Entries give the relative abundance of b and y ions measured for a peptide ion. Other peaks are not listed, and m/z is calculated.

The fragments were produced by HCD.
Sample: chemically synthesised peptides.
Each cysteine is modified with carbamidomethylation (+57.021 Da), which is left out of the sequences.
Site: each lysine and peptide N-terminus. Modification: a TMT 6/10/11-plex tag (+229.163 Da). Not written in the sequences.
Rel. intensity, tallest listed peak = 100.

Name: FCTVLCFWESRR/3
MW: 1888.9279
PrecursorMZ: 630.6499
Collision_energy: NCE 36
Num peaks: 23
166.1137 3 y2++
175.1190 100 y1
209.6297 34 y3++
331.2201 3 y2
367.1906 8 y5++
377.2386 12 b1
418.2521 11 y3
440.7249 12 y6++
520.7402 12 y7++
537.2693 20 b2
547.2947 19 y4
626.8164 3 y9++
638.3170 67 b3
677.3403 8 y10++
733.3740 14 y5
737.3854 83 b4
757.3556 17 y11++
850.4694 55 b5
880.4424 8 y6
1010.5001 22 b6
1040.4730 9 y7
1153.5571 5 y8
1157.5685 12 b7

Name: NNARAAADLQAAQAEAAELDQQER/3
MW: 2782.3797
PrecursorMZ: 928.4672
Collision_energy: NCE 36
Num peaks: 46
175.1190 16 y1
304.1616 3 y2
343.2008 5 b4++
344.2131 3 b1
378.7193 2 b5++
414.2379 2 b6++
432.2201 3 y3
449.7564 4 b7++
458.2561 6 b2
507.2699 100 b8++
529.2932 3 b3
560.2787 50 y4
563.8120 15 b9++
627.8412 80 b10++
663.3598 71 b11++
675.3057 13 y5
685.3943 3 b4
698.8784 63 b12++
762.9077 66 b13++
788.3897 21 y6
798.4262 33 b14++
827.4685 2 b6
862.9475 39 b15++
898.4661 21 b16++
917.4323 20 y7
933.9846 12 b17++
988.4694 34 y8
998.5059 13 b18++
1013.5326 24 b8
1059.5065 45 y9
1112.5614 9 b20++
1126.6166 9 b9
1188.5491 39 y10
1240.6200 2 b22++
1254.6752 10 b10
1259.5862 48 y11
1305.1412 4 b23++
1325.7123 7 b11
1387.6448 20 y12
1396.7494 11 b12
1458.6819 17 y13
1524.8080 3 b13
1529.7190 9 y14
1595.8451 2 b14
1657.7776 2 y15
1770.8617 7 y16

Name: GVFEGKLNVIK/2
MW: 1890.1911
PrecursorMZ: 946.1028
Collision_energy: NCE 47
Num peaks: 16
287.1917 100 b1
376.2757 70 y1
386.2601 81 b2
489.3598 26 y2
533.3285 34 b3
538.8289 4 b6++
588.4282 8 y3
595.3709 2 b7++
652.3923 9 b8++
662.3711 36 b4
702.4711 11 y4
719.3926 18 b5
815.5552 4 y5
1076.6505 14 b6
1189.7345 6 b7
1303.7775 12 b8

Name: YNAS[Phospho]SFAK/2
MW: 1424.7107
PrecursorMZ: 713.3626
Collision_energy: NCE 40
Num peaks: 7
376.2757 100 y1
393.2336 67 b1
447.3128 47 y2
507.2765 75 b2
578.3136 35 b3
594.3813 20 y3
681.4133 33 y4